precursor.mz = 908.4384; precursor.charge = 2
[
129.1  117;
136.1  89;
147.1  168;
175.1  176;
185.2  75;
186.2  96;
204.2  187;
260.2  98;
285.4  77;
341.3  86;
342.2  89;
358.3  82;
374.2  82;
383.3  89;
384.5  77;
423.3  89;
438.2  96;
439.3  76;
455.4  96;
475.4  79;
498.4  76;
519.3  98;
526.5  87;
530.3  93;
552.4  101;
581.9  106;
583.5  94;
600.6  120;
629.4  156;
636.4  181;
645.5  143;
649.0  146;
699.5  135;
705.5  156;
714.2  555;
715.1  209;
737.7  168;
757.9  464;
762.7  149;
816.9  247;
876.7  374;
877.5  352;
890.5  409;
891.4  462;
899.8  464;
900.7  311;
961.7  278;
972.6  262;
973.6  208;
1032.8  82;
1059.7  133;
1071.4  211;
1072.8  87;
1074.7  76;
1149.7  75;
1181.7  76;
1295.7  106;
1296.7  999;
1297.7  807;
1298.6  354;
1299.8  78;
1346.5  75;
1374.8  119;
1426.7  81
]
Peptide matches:
1) AIQAHDLQTGM[Oxidation]DVC[Carbamidomethyl]IK (very likely)
Chemical formula: C75H126N22O26S2 | Monoisotopic mass: 1814.8655 Da | Bonds covered: 6 of 15 | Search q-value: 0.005 | Order not fixed by the main ion series: A1-I2, Q3-H5, L7-D12, V13-C14
Matched peaks:
[
129.1  117 "y(1)-H2O";
136.1  89 "?";
147.1  168 "y(1)";
175.1  176 "?";
185.2  75 "b(2)";
186.2  96 "?";
204.2  187 "?";
260.2  98 "y(2)";
285.4  77 "a(3)";
341.3  86 "?";
342.2  89 "?";
358.3  82 "?";
374.2  82 "?";
383.3  89 "?";
384.5  77 "?";
423.3  89 "?";
438.2  96 "?";
439.3  76 "?";
455.4  96 "?";
475.4  79 "?";
498.4  76 "?";
519.3  98 "y(4)";
526.5  87 "?";
530.3  93 "?";
552.4  101 "?";
581.9  106 "?";
583.5  94 "?";
600.6  120 "?";
629.4  156 "?";
636.4  181 "b(6)";
645.5  143 "?";
649.0  146 "?";
699.5  135 "?";
705.5  156 "?";
714.2  555 "?";
715.1  209 "?";
737.7  168 "?";
757.9  464 "?";
762.7  149 "?";
816.9  247 "?";
876.7  374 "?";
877.5  352 "?";
890.5  409 "?";
891.4  462 "?";
899.8  464 "p-H2O²⁺";
900.7  311 "?";
961.7  278 "?";
972.6  262 "?";
973.6  208 "?";
1032.8  82 "?";
1059.7  133 "?";
1071.4  211 "?";
1072.8  87 "?";
1074.7  76 "?";
1149.7  75 "?";
1181.7  76 "?";
1295.7  106 "y(11)";
1296.7  999 "?";
1297.7  807 "?";
1298.6  354 "?";
1299.8  78 "?";
1346.5  75 "?";
1374.8  119 "?";
1426.7  81 "?"
]

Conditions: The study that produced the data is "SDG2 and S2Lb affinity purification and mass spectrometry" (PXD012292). The biological material was derived from Arabidopsis thaliana. Experimental condition: material: seedlings; time: 10 days old. Protein cleavage by trypsin. Instrument of acquisition: Orbitrap Fusion. The fragment scans are low resolution (about ±0.5 m/z).